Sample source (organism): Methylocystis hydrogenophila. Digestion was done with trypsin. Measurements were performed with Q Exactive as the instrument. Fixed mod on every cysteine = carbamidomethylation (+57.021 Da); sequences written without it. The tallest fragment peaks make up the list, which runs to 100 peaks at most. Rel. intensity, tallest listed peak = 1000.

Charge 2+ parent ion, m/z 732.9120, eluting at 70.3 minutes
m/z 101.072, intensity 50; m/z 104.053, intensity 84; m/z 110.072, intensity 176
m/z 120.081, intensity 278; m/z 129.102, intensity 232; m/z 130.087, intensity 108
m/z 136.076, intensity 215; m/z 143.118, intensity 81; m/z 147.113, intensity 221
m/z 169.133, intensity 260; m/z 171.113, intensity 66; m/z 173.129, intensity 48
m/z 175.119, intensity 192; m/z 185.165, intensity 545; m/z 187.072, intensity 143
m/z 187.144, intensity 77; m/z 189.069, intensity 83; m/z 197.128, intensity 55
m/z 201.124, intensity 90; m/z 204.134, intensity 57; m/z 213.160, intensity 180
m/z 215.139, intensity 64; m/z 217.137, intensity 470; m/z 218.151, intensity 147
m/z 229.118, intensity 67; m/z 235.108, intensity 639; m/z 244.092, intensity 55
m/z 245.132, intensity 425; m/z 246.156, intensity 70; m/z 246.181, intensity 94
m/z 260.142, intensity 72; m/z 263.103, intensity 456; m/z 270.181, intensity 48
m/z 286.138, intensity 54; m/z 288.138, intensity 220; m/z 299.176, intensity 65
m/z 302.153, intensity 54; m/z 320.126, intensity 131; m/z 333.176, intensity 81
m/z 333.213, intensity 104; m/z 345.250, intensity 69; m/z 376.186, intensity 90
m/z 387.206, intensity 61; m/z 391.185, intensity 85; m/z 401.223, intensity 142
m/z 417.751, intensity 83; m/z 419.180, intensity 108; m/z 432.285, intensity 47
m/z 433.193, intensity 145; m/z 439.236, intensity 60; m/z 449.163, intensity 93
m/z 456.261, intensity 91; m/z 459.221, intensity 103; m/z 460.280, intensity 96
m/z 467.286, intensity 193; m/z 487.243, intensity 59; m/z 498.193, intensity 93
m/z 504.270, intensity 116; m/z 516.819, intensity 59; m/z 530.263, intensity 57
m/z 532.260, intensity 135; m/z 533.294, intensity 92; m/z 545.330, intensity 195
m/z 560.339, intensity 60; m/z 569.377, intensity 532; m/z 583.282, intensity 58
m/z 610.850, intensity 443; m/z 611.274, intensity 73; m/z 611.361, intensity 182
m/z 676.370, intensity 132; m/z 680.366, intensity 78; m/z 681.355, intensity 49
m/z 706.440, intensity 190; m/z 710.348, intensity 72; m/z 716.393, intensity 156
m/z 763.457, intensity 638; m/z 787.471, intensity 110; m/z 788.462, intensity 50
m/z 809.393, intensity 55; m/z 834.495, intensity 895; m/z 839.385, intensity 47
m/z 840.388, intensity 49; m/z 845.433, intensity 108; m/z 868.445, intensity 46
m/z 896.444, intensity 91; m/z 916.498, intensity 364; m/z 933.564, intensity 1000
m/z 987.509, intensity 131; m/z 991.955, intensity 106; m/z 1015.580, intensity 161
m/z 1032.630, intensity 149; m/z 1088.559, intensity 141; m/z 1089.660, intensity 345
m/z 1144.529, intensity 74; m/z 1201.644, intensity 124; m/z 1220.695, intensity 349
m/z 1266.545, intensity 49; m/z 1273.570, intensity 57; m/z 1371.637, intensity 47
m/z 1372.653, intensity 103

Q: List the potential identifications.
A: LMMGVVAGHPILAR - 99%

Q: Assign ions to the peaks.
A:
104.05	M immonium
110.07	H immonium
143.12	int. VA-CO
171.11	int. VA
175.12	y(1)
189.07	int. MG
217.14	a(2)
245.13	b(2)
246.16	y(2)
270.18	int. VVA
288.14	int. MGV
387.21	int. MGVV
417.75	y(8)^2
419.18	int. MMGV
433.19	b(4)
467.29	y(9)^2
504.27	a(5)
516.82	y(10)^2
532.26	b(5)
545.33	y(11)^2
569.38	y(5)
610.85	y(12)^2
676.37	y(13)^2
706.44	y(6)
763.46	y(7)
834.50	y(8)
896.44	b(9)
933.56	y(9)
1032.63	y(10)
1089.66	y(11)
1220.70	y(12)
Apparently also in the isolation window: DFGEVENLQVSVK (2+, m/z 732.37): y(1) 147.11, y(2) 246.18, b(2) 263.10, b(3) 320.13, y(3) 333.21, y(4) 432.29, b(4) 449.16, y(5) 560.34, y(7) 787.47, y(9) 1015.58, y(11) 1201.64